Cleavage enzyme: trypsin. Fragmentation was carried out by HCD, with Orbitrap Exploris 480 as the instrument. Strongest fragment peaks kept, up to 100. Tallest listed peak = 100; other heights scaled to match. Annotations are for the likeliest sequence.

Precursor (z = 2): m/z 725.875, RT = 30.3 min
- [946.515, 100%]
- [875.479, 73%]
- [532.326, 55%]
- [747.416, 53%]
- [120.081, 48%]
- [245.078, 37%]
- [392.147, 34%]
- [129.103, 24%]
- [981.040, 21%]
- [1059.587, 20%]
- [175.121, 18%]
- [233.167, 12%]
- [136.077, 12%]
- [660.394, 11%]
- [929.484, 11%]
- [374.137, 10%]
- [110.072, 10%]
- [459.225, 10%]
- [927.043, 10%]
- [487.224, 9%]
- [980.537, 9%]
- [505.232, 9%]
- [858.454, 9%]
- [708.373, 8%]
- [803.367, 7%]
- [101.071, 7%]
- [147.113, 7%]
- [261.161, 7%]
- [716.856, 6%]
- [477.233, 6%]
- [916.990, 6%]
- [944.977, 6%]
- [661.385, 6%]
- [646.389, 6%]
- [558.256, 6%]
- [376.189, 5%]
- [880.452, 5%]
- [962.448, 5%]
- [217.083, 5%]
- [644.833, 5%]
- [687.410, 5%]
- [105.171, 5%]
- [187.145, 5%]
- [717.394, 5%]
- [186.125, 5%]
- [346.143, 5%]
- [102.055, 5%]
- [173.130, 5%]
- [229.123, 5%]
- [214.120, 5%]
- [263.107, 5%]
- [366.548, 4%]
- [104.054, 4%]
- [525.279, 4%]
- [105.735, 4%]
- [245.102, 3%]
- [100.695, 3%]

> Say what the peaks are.
101.071 [imm(Q)], 102.055 [a1], 120.081 [imm(F)], 175.121 [y1], 217.083 [a2], 233.167 [FL-CO internal], 245.078 [b2], 261.161 [FL internal], 374.137 [b3-H2O], 376.189 [DFL internal], 392.147 [b3], 477.233 [a4], 487.224 [b4-H2O], 505.232 [b4], 532.326 [y4], 558.256 [b5-H2O], 747.416 [y6], 858.454 [y7-NH3], 875.479 [y7], 929.484 [y8-NH3], 946.515 [y8]

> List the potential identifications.
EDFLAQSQPFIR [99%]